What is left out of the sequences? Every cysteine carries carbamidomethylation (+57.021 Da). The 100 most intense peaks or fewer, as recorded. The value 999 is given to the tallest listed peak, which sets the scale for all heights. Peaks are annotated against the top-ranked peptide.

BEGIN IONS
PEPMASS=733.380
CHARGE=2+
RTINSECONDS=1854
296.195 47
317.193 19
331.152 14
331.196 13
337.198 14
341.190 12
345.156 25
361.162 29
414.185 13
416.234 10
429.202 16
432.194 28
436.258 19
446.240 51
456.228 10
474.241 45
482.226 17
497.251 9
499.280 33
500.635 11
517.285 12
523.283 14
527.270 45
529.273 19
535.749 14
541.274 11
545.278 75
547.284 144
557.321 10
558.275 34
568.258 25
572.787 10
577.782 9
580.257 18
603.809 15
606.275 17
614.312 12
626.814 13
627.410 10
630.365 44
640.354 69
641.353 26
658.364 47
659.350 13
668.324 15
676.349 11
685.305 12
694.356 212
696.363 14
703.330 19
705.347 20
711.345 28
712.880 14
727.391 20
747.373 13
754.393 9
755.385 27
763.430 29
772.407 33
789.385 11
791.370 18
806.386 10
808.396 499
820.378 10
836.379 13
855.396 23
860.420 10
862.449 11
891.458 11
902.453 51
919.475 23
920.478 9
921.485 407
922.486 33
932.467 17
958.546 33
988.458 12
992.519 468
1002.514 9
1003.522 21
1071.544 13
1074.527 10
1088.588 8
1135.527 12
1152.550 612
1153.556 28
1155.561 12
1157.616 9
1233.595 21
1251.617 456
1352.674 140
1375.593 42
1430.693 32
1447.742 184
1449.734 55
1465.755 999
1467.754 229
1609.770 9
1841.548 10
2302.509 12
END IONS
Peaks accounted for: 1465.755 [prec] | 1152.550 [y10] | 808.396 [y7] | 992.519 [y9] | 1251.617 [y11] | 921.485 [y8] | 694.356 [y6] | 547.284 [y5] | 1352.674 [y12] | 545.278 [b5] | 640.354 [b6-H2O] | 446.240 [y4] | 902.453 [b8-NH3] | 296.195 [b3-H2O] | 658.364 [b6] | 474.241 [b4] | 527.270 [b5-H2O] | 630.365 [a6] | 772.407 [b7] | 922.486 [y8 13C] | 432.194 [TVCA internal] | 1153.556 [y10 13C] | 755.385 [b7-NH3] | 641.353 [b6-H2O 13C] | 568.258 [y10-NH3^2] | 919.475 [b8] | 1233.595 [y11-H2O] | 317.193 [y3] | 529.273 [y5-H2O] | 791.370 [y7-NH3] | 668.324 [y12-NH3^2] | 1135.527 [y10-NH3] | 517.285 [a5] | 676.349 [y6-H2O] | 456.228 [b4-H2O] | 754.393 [b7-H2O] | 1002.514 [b9-H2O] | 920.478 [b8 13C]
Putative peptide: LTVCALNFTEAAR
P(correct): 99%
Also possible: none in contention
Modified residues: only the fixed ones | Molecular formula: C63H104N18O20S | Intensity explained: 77% | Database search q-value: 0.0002 | Residues the ladder does not order: A11-R13

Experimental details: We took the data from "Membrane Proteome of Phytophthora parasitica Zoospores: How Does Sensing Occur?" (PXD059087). Sample organism: Phytophthora nicotianae. Sample details: material: zoospore flagella membrane fraction; time: zoospore stage; medium: V8 liquid medium, then 2% water agar for 7 days, zoospores released in water; extract: membrane-enriched (Mem-PER), SDS-PAGE gel band in-gel tryptic digest. enzyme=trypsin. Measured on timsTOF Pro.